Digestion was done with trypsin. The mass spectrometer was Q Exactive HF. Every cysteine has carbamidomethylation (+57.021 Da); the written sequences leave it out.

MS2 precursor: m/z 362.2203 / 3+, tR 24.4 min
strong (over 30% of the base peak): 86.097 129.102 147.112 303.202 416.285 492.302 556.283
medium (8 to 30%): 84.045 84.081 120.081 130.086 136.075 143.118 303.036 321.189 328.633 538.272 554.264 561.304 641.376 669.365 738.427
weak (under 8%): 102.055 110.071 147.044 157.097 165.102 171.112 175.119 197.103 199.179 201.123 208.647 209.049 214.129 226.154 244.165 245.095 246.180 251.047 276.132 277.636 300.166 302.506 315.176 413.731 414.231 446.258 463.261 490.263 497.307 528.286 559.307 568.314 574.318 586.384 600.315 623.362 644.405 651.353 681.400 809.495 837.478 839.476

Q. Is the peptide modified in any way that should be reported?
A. No, there is none to report.

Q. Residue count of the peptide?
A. 11 residues long.

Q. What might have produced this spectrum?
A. TGRPSGIIGVK
Estimated probability: 0.99

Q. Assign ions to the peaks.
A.
y1 147.112
y2 246.180
y3 303.202
y4 416.285
y4^2+ 208.647
y10^2+ 492.302
b3 315.176
b6 556.283
b7 669.365
b9 839.476
y1-H2O 129.102
y1-NH3 130.086
b6-H2O 538.272
b7-H2O 651.353
a6 528.286
a7 641.376
internal-GI-CO 143.118
internal-GV 157.097
internal-GI 171.112
internal-GR 214.129
K-NH3 immonium 84.081
L/I immonium 86.097

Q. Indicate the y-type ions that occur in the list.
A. y1, y2, y3, y4 and y10.